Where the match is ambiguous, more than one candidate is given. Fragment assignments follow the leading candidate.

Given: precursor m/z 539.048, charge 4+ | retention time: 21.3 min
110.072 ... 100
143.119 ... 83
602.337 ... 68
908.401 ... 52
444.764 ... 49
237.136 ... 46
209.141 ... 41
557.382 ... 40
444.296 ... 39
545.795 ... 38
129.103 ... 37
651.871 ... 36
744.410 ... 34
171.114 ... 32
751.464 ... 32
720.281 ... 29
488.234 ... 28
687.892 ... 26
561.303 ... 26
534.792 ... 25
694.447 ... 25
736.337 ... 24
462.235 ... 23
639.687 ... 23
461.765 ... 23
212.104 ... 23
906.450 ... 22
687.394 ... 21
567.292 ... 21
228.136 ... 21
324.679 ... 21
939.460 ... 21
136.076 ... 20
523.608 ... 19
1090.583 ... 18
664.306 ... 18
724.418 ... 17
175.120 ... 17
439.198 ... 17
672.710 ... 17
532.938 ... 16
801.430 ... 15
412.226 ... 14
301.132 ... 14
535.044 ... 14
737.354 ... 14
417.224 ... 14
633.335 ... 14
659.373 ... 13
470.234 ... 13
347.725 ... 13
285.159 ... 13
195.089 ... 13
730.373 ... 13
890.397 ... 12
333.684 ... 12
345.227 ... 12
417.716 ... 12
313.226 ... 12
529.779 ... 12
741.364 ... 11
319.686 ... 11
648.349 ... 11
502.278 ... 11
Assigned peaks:
ion	m/z
Imm-H	110.072
int AV-CO	143.119
int AV	171.114
y1	175.120
int HG	195.089
a2	209.141
b2	237.136
int VNA	285.159
b6-H2O 2+	324.679
b6 2+	333.684
y3	345.227
y6 2+	347.725
b8-H2O 2+	417.224
b8-NH3 2+	417.716
b4	439.198
y4	444.296
y8 2+	444.764
y9 2+	502.278
b15 3+	532.938
p-NH3 4+	534.792
p-NH3 4+ isotope	535.044
y10 2+	545.795
y5	557.382
b5	567.292
y11 2+	602.337
b12 2+	633.335
y18 3+	639.687
b6-H2O	648.349
y12 2+	651.871
y19 3+	672.710
y13 2+	687.394
y13 2+ isotope	687.892
y6	694.447
b14 2+	730.373
y14 2+	744.410
y7	751.464
y10	1090.583
Top hit: HVSDKVNAVISDHGHIVLGR
Match confidence: almost certain, 99%
Runners-up: none close
Theoretical neutral mass: 2152.1501 Da | From protein: CopG family transcriptional regulator (C3Y92_05410, A0A4P6HLC3)

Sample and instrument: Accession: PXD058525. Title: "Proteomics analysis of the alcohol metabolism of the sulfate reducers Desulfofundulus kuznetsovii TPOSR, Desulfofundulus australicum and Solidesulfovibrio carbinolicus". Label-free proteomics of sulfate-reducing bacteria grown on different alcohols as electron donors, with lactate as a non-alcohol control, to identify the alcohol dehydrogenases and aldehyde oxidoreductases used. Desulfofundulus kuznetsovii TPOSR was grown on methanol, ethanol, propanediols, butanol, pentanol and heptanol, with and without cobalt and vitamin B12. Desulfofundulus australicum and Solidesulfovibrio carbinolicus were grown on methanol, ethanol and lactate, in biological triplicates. Recorded for this sample: material: cells; genotype: wild type; treatment: electron donor: methanol; dose: 20 mM; medium: sulfate basal medium with cobalt and vitamin B12; time: mid-exponential phase. enzyme=trypsin. Acquisition details: instrument Orbitrap Exploris 480, fragmentation HCD.